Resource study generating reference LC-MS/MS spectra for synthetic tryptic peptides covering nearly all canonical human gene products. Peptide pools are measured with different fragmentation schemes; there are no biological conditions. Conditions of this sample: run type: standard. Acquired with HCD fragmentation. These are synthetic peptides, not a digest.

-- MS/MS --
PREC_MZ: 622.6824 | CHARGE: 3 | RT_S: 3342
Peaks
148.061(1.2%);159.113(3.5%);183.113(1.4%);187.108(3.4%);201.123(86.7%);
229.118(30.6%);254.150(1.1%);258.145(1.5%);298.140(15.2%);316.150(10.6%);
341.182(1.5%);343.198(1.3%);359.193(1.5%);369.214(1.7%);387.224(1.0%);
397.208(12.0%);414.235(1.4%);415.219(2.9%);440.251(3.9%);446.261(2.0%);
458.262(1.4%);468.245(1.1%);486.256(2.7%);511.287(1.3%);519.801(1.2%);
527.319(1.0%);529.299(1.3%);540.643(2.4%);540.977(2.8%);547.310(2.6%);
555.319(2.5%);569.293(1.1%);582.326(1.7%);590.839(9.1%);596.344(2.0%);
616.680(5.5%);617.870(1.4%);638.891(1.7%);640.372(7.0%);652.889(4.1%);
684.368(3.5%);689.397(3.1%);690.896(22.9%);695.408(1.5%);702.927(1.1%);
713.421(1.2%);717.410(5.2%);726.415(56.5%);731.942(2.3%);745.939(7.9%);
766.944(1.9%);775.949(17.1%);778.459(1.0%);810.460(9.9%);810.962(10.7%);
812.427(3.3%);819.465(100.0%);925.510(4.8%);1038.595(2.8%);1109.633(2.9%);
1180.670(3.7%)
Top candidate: DISVATVAAILQHTKGLE - very strong
Modified residues: none | Elemental formula: C82H140N22O27 | Theoretical neutral mass: 1865.0258 Da | Error: -0.2 ppm | Matched intensity: 91%
Matched peaks:
- y(1) +E, 148.061
- y(4) +KGL, 446.261
- y(5) +T, 547.310
- y(6) +H, 684.368
- y(7) +Q, 812.427
- y(8) +L, 925.510
- y(9) +I, 1038.595
- y(9)++, 519.801
- y(10) +A, 1109.633
- y(10)++, 555.319
- y(11) +A, 1180.670
- y(11)++, 590.839
- y(12)++ +V, 640.372
- y(13)++ +T, 690.896
- y(14)++ +A, 726.415
- y(15)++ +V, 775.949
- y(16)++ +S, 819.465
- b(2) +DI, 229.118
- b(3) +S, 316.150
- b(4) +V, 415.219
- b(5) +A, 486.256
- y(5)-H2O, 529.299
- y(9)-NH3++, 511.287
- y(11)-NH3++, 582.326
- y(14)-H2O++, 717.410
- y(15)-H2O++, 766.944
- y(16)-H2O++, 810.460
- b(3)-H2O, 298.140
- b(4)-H2O, 397.208
- b(5)-H2O, 468.245
- b(6)-H2O, 569.293
- a(2), 201.123
- a(4), 387.224
- a(5), 458.262
- precursor-H2O+++, 616.680
- internal SV-CO, 159.113
- internal SV, 187.108
- internal SVA, 258.145
- internal ATVA, 343.198
- internal SVAT, 359.193
- y(16)-H2O++ 13C, 810.962